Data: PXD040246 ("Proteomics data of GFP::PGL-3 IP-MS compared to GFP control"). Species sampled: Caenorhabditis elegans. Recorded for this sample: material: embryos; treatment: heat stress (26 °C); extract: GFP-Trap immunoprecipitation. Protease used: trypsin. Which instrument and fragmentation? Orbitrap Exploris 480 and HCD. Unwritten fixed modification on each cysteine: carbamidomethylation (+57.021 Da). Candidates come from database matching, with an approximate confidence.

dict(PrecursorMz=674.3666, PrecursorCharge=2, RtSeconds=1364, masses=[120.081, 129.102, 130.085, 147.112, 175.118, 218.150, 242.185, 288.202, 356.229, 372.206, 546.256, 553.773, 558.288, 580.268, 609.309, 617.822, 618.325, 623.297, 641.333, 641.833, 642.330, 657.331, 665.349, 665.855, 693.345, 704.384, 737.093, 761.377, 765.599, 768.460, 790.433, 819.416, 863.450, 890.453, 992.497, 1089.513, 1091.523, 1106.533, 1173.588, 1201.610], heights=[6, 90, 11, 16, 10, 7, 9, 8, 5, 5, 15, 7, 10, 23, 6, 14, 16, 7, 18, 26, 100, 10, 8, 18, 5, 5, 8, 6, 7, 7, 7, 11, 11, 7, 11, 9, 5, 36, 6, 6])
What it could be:
- LKNEGLIPENAK plus a sodium ion in place of a proton (+21.982 Da), site not determined, probability 90%
Protein match: Eukaryotic translation initiation factor 4C (eif-1.a, Q9TXU7) | Protein positions: 103-114 | Organism: Caenorhabditis elegans | Measured neutral mass: 1346.719 Da
Interpreted peaks: y1 = 147.11 | y2 = 218.15 | y5 = 580.27 | y6 = 693.35 | y8 = 863.45 | y9 = 992.50 | y10 = 1106.53 | y10 2+ = 553.77 | y11 2+ = 617.82 | b2 = 242.19 | b3 = 356.23 | b7 = 768.46 | b11 = 1201.61 | y1-H2O = 129.10 | y1-NH3 = 130.09 | y10-NH3 = 1089.51 | y11-NH3 2+ = 609.31 | p-H2O 2+ = 665.35 | p-NH3 2+ = 665.86 | y11 2+ isotope = 618.33